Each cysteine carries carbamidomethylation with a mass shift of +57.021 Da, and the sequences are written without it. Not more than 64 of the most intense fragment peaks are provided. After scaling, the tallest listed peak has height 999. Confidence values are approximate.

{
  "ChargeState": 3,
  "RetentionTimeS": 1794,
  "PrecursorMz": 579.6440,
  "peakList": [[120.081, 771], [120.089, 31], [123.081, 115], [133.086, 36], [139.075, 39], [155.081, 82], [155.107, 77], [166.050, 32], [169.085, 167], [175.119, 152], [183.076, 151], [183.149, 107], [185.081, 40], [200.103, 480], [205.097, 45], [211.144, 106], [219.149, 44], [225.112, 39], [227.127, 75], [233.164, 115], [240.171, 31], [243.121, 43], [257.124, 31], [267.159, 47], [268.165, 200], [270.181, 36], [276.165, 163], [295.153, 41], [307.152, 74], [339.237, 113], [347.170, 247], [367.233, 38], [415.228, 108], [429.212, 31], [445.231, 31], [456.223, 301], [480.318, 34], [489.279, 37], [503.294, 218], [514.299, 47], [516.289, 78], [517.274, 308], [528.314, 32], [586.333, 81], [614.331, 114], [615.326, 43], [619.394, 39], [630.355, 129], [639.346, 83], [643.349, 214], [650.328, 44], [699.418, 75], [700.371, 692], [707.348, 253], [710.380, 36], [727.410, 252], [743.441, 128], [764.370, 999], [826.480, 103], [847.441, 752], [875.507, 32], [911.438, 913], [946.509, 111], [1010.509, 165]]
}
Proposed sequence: AQFIGPLVFGGM[Oxidation]NLTR, 99%
PTMs: oxidation on M12 | Molecular formula: C79H125N21O21S | Calculated monoisotopic mass: 1735.9080 Da | Intensity explained: 81% | From protein: Phosducin-like protein 3 (PDCL3, Q9H2J4) | Species: Homo sapiens | Stretches of unproven order: A1-Q2, I4-G5, N13-L14
Identified fragments:
- imm. F, 120.081
- int GP, 155.081
- y(1), 175.119
- b(2)-NH3, 183.076
- int PL-CO, 183.149
- b(2), 200.103
- int FG, 205.097
- int PL, 211.144
- int IGP, 268.165
- y(2), 276.165
- b(3), 347.170
- int GPLV, 367.233
- y(8)++, 456.223
- a(5), 489.279
- y(4), 503.294
- int PLVFG, 514.299
- b(5), 517.274
- a(6), 586.333
- b(6), 614.331
- y(6)-CH4SO, 643.349
- y(5), 650.328
- a(7), 699.418
- y(7)-CH4SO, 700.371
- y(6), 707.348
- b(7)-NH3, 710.380
- b(7), 727.410
- y(7), 764.370
- b(8), 826.480
- y(8)-CH4SO, 847.441
- y(8), 911.438
- y(9)-CH4SO, 946.509
- y(9), 1010.509

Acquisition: The sample was sourced from Homo sapiens. Sample details: run type: fraction series; strain: HEK293; material: cells; fraction: 21. Digested with trypsin. Fragmentation mode: HCD.